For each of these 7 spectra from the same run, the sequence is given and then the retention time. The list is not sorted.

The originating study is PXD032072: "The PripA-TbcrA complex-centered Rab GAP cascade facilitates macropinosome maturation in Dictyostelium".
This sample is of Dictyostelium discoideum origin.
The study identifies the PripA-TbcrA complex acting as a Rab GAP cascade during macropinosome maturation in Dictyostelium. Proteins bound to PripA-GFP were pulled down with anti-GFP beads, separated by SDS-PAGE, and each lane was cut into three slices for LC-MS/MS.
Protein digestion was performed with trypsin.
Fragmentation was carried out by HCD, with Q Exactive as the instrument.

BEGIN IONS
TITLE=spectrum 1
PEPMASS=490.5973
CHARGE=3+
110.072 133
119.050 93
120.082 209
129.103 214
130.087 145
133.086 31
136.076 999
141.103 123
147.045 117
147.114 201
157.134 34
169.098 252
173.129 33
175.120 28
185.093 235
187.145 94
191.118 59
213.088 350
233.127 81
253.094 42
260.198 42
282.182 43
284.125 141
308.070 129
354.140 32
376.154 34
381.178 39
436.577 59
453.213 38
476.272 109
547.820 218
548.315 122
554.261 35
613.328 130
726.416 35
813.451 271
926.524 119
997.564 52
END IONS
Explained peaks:
ion	m/z
y1 +K	147.114
y2 +I	260.198
y4 +DT	476.272
y5 +H	613.328
y6 +I	726.416
y7 +S	813.451
y8 +I	926.524
y9 +A	997.564
y10++ +P	547.820
b3 +YPD	376.154
y1-H2O	129.103
y1-NH3	130.087
a2	233.127
internal-PA-CO	141.103
internal-PA	169.098
internal-PD-CO	185.093
internal-PD	213.088
internal-HD	253.094
internal-PAI	282.182
internal-DPA	284.125
internal-HDT	354.140
internal-PDPA	381.178
internal-SIHD	453.213
H immonium	110.072
Y immonium	136.076
Peptide matches:
* YPDPAISIHDTIK (99%)
RT: 40.2 min

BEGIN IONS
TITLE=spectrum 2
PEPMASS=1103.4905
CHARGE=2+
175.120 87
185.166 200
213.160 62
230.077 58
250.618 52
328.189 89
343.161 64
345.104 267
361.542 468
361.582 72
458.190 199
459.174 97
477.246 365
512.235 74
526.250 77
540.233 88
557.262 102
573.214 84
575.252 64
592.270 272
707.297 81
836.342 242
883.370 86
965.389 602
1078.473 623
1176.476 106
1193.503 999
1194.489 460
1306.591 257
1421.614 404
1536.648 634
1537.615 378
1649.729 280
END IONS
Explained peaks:
ion	m/z
y1 +R	175.120
y4 +STN	477.246
y5 +D	592.270
y6 +D	707.297
y7 +E	836.342
y8 +E	965.389
y9 +I	1078.473
y10 +D	1193.503
y11 +I	1306.591
y12 +D	1421.614
y13 +D	1536.648
y14 +L	1649.729
b2 +VL	213.160
b3 +D	328.189
b5 +ND	557.262
y5-NH3	575.252
y10-NH3	1176.476
b5-NH3	540.233
b8-NH3	883.370
a2	185.166
internal-DN	230.077
internal-LDN	343.161
internal-DND	345.104
internal-LDND	458.190
internal-DLDD	459.174
Peptide matches:
* VLDNDLDDIDIEEDDSTNR (99%)
RT: 53.6 min

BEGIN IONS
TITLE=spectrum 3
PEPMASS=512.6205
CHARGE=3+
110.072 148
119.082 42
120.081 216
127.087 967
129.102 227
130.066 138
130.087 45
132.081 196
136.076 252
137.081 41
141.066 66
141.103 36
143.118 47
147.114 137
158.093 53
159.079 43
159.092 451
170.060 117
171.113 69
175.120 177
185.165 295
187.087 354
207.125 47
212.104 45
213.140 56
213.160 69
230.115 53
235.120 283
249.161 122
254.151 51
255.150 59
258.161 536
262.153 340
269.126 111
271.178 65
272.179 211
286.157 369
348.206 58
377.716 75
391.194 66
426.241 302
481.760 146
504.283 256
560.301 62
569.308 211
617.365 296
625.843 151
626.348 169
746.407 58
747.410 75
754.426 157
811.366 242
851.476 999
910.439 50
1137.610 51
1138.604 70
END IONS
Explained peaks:
ion	m/z
y1 +R	175.120
y2 +S	262.153
y3 +E	391.194
y4 +L	504.283
y5 +I	617.365
y6 +H	754.426
y6++	377.716
y7 +P	851.476
y7++	426.241
y10 +GTQ	1137.610
y10++	569.308
y11++ +I	625.843
b2 +VW	286.157
y1-NH3	158.093
y8-NH3++	481.760
y10-H2O++	560.301
a2	258.161
internal-IG-CO	143.118
internal-IG	171.113
internal-PH-CO	207.125
internal-TQ-H2O	212.104
internal-TQ	230.115
internal-PH	235.120
internal-PHI	348.206
H immonium	110.072
W immonium	159.092
y11++ M+1	626.348
y10 M+1	1138.604
Peptide matches:
* VWIGTQPHILESR (98%)
RT: 41.5 min

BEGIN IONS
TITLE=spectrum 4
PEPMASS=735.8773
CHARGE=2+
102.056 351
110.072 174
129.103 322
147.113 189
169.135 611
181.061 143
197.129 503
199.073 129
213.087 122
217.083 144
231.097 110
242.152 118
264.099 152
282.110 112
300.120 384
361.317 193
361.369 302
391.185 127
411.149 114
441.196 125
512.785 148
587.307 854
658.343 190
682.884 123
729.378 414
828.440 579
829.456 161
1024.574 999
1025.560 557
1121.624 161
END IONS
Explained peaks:
ion	m/z
y1 +K	147.113
y3 +ED	391.185
y5 +PV	587.307
y6 +A	658.343
y7 +A	729.378
y8 +V	828.440
y10 +PV	1024.574
y10++	512.785
b2 +ES	217.083
y1-H2O	129.103
b2-H2O	199.073
b3-H2O	300.120
a1	102.056
internal-PV-CO	169.135
internal-PV	197.129
internal-TE-H2O	213.087
internal-TE	231.097
internal-VAA	242.152
internal-PVED	441.196
Peptide matches:
* ESTEPVVAAPVEDK (99%)
RT: 33.3 min

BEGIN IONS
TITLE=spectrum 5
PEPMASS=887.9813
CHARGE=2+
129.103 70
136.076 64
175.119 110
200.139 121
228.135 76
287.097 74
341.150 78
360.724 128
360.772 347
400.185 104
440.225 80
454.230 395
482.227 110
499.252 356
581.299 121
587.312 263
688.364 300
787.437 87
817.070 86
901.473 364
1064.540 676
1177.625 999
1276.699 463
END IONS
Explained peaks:
ion	m/z
y1 +R	175.119
y5	587.312
y6 +T	688.364
y7 +V	787.437
y8 +N	901.473
y9 +Y	1064.540
y10 +L	1177.625
y11 +V	1276.699
b5	499.252
b5-NH3	482.227
b6-NH3	581.299
a2	129.103
internal-NL-CO	200.139
internal-NL	228.135
internal-GDN	287.097
internal-GDNL	400.185
Y immonium	136.076
Peptide matches:
* VGDNLVLYNVTPEVSR (99%)
RT: 55.0 min

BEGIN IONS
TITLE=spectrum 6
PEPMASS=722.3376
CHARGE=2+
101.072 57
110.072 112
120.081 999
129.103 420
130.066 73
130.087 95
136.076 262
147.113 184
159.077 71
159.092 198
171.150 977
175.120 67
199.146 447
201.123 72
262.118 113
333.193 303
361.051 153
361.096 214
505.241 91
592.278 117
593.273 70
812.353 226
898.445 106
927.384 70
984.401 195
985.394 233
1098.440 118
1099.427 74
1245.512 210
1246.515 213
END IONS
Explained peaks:
ion	m/z
y1 +K	147.113
y2 +W	333.193
y4 +GD	505.241
y5 +S	592.278
y7 +GY	812.353
y8 +D	927.384
y9 +G	984.401
y10 +N	1098.440
y11 +F	1245.512
b2 +VV	199.146
y1-H2O	129.103
y1-NH3	130.087
a2	171.150
internal-FN	262.118
F immonium	120.081
Y immonium	136.076
W immonium	159.092
y11 M+1	1246.515
Peptide matches:
* VVFNGDGYSGDWK (99%)
RT: 42.9 min

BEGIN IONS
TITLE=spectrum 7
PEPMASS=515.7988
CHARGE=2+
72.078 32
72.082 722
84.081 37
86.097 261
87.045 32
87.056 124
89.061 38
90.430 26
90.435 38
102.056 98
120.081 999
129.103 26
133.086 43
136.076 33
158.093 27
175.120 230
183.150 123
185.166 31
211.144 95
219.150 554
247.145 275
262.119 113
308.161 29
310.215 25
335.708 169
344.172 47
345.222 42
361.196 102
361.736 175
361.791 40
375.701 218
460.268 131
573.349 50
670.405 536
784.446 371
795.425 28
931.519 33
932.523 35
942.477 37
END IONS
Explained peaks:
ion	m/z
y1 +R	175.120
y2 +W	361.196
y3 +V	460.268
y4 +I	573.349
y5++ +P	335.708
y6 +N	784.446
y7 +F	931.519
b2 +VF	247.145
b6	670.405
y1-NH3	158.093
y2-NH3	344.172
a2	219.150
internal-PI-CO	183.150
internal-PI	211.144
internal-FN	262.119
internal-PIV	310.215
V immonium	72.082
L/I immonium	86.097
N immonium	87.056
F immonium	120.081
y7 M+1	932.523
Peptide matches:
* VFNPIVWR (99%)
RT: 50.8 min